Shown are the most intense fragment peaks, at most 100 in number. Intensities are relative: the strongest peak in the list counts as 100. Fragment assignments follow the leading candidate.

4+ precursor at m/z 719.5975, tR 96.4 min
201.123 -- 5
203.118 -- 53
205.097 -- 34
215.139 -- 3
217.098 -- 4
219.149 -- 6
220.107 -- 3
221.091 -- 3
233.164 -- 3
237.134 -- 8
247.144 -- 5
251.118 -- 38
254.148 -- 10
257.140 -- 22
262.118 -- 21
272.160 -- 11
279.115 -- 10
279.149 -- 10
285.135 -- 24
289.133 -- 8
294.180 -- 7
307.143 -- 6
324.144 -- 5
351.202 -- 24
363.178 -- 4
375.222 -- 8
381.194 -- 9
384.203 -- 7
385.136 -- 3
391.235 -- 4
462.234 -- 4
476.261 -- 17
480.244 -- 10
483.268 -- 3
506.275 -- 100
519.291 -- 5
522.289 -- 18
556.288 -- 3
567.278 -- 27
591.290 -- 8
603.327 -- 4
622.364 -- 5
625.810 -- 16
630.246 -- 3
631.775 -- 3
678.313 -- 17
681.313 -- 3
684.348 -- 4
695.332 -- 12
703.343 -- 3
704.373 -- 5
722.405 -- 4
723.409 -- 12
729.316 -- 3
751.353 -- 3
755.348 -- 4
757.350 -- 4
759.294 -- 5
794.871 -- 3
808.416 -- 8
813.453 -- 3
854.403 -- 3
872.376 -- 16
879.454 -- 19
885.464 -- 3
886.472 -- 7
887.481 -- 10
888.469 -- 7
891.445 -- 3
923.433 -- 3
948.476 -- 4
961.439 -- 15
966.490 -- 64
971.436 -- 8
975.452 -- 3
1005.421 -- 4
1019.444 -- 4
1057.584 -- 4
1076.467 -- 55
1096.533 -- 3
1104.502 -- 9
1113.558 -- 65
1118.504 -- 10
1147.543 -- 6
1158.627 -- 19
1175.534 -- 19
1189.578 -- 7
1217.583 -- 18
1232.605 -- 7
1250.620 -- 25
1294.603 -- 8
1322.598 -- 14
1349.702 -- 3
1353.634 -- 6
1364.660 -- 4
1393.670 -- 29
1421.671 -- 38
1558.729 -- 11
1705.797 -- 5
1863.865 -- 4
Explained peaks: 205.097 b2 | 254.148 int(SAI-H2O) | 262.118 b3 | 272.160 int(SAI) | 294.180 y2 | 351.202 y3 | 384.203 int(FVH) | 462.234 y4-H2O | 480.244 y4 | 483.268 int(VFVH) | 567.278 y5 | 625.810 y11^2 | 631.775 b12-H2O^2 | 678.313 y6-NH3 | 681.313 b13-H2O^2 | 695.332 y6 | 808.416 y7 | 879.454 y8 | 948.476 y9-H2O | 966.490 y9 | 1096.533 y10-NH3 | 1113.558 y10 | 1189.578 b22-H2O^2 | 1232.605 y11-H2O | 1250.620 y11
Plausible peptides: {"GFGFIEREGGDDVFVHFSAIQSEGFK": "99%"}
Mods: none; Theoretical neutral mass: 2874.3613 Da; Mass error: -0.1 ppm; Explained intensity: 34%; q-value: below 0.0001; Protein match: Cold-shock protein (C3744_02690, A0A125PLS8); Residues: 14-39; Protein's organism: Priestia megaterium; Observed mass: 2874.361 Da; Order taken from the database: G1-F2, F4-V15, F25-K26

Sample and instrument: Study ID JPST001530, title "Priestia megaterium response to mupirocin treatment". The sample originates from Priestia megaterium NBRC 15308 = ATCC 14581. Experimental condition: strain: NBRC 15308 (ATCC 14581). The digestion used trypsin. Which instrument? Q Exactive.